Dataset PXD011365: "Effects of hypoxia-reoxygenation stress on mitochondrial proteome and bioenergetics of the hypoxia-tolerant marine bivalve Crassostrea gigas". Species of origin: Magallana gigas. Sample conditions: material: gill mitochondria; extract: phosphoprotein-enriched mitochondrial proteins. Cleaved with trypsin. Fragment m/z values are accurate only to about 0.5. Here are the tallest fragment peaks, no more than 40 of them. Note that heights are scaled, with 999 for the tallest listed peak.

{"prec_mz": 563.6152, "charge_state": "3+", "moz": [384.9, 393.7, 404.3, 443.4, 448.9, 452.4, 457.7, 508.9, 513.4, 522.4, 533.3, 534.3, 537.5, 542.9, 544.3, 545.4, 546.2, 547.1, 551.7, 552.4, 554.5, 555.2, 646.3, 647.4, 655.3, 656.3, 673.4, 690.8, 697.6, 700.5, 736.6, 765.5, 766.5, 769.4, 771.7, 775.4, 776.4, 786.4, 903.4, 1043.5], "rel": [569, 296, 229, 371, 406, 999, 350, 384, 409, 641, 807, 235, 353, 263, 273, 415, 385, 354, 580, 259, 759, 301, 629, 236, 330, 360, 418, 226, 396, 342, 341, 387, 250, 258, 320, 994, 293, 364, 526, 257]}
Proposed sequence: LGNTDATIQEIEDAAK (90%)
Modified residues: none
Elemental formula: C70H117N19O29
Matched intensity: 62%
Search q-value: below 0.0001
Observed mass: 1687.824 Da
Order not fixed by the main ion series: L1-T7, D13-A14, A15-K16
What each peak is: 404.3 y4; 533.3 y5; 646.3 y6; 775.4 y7; 903.4 y8; 452.4 y8 2+; 508.9 y9 2+; 673.4 b7; 786.4 b8; 393.7 b8 2+; 457.7 b9 2+; 1043.5 b10; 522.4 b10 2+; 736.6 b14 2+; 655.3 b7-H2O; 769.4 b8-NH3; 384.9 b8-H2O 2+; 448.9 b9-H2O 2+; 513.4 b10-H2O 2+; 544.3 a6; 534.3 y5 M+1; 647.4 y6 M+1; 776.4 y7 M+1